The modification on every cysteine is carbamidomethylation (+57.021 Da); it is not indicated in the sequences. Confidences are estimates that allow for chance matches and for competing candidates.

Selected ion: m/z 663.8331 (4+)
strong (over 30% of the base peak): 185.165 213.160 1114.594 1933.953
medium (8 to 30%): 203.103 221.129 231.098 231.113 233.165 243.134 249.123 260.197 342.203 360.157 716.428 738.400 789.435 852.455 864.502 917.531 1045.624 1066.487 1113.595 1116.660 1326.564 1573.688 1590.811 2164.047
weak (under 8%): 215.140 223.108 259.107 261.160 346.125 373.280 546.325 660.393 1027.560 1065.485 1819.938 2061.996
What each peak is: 185.165: a2 | 203.103: internal TE-CO | 213.160: b2 | 215.140: internal LE-CO | 221.129: internal FT-CO | 231.098: internal TE | 231.113: internal FT-H2O | 243.134: internal LE | 249.123: internal FT | 260.197: y2 | 342.203: b3 | 346.125: internal TED | 373.280: y3 | 660.393: y6 | 738.400: y13 2+ | 789.435: y7 | 852.455: y15 2+ | 917.531: y8 | 1045.624: y9 | 1116.660: y10 | 1590.811: y14 | 1933.953: y17 | 2164.047: y19
Putative peptide: VLEFTEDDLDTEEAKKEASELLK
Posterior probability: 0.99
Modifications: none | Formula: C115H186N26O45 | Cleavages seen: 14 of 22 | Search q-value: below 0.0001 | Protein: Regulator of microtubule dynamics protein 1 (A0A3Q0KIZ5) | Location: 205-227 | Neutral mass: 2651.303 Da | Order not shown by the fragments: V1-L2, T5-E6, T11-E13, A18-E20, L22-K23

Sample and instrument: The sample comes from Schistosoma mansoni. enzyme=trypsin.